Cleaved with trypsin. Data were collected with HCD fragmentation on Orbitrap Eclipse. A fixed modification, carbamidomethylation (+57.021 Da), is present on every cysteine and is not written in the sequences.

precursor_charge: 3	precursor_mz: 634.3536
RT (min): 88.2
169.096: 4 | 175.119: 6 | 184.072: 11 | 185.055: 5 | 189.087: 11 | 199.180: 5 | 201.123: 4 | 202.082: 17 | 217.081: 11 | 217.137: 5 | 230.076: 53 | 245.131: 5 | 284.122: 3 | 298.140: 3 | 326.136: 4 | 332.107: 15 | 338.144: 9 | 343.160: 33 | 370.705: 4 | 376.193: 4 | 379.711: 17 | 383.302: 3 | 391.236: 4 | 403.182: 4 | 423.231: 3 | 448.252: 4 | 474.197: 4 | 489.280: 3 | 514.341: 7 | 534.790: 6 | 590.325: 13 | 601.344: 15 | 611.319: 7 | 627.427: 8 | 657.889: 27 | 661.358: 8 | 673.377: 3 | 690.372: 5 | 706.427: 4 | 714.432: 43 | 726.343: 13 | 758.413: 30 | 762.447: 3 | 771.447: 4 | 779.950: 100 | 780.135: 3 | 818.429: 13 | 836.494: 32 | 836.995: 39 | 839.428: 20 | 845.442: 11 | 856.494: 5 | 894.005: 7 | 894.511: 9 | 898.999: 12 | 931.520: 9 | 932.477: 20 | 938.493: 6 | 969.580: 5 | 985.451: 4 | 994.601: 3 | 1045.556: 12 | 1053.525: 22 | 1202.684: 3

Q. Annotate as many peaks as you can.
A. 175.119 y1, 201.123 int. VT, 202.082 a2, 217.137 int. IM-CO, 230.076 b2, 245.131 int. IM, 326.136 b3-NH3, 343.160 b3, 376.193 y3, 474.197 b4, 489.280 y4, 590.325 y5, 601.344 y11 2+, 657.889 y12 2+, 714.432 y13 2+, 779.950 y14 2+, 836.494 y15 2+, 836.995 y15 2+ isotope, 894.005 y16 2+, 894.511 y16 2+ isotope

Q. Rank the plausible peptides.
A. NDIMLIKLASP[+15.9949]VTLNSR [confident]

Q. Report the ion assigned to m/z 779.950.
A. Peak at m/z 779.950, assigned y14 2+: the last 14 residues (MLIKLASPVTLNSR), charge 2+.

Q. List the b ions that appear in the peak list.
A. b2, b3 and b4.